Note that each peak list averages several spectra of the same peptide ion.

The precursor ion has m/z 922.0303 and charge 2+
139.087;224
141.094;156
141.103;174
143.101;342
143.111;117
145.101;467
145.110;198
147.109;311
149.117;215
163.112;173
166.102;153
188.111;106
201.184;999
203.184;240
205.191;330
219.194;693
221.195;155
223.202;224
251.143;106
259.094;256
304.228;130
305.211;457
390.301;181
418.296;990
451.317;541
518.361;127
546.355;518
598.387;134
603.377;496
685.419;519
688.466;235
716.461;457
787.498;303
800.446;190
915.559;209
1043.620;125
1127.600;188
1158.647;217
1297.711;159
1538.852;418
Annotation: 451.317 = y1; 598.387 = y2; 685.419 = y3; 800.446 = y4; 1127.600 = y7; 1297.711 = y9; 418.296 = b1; 546.355 = b2; 603.377 = b3; 716.461 = b4; 787.498 = b5; 915.559 = b6; 1043.620 = b7; 1158.647 = b8; 390.301 = a1; 518.361 = a2; 688.466 = a4; 305.211 = whole tag
Best hit: (+304.21)-LQGIAQQN(+0.98)SFK(+304.21)
Match probability: 0.99
Alternatives: none
Mods: an iTRAQ 8-plex tag on the N-terminus, deamidation on N8 and an iTRAQ 8-plex tag on K11
Molecular formula: C68[13C]14H135N21[15N]2O24
Calculated monoisotopic mass: 1842.0461 Da
Matched intensity: 49%
Cleavages seen: 10 of 10

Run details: The sample comes from Escherichia coli. Fragmentation type: HCD.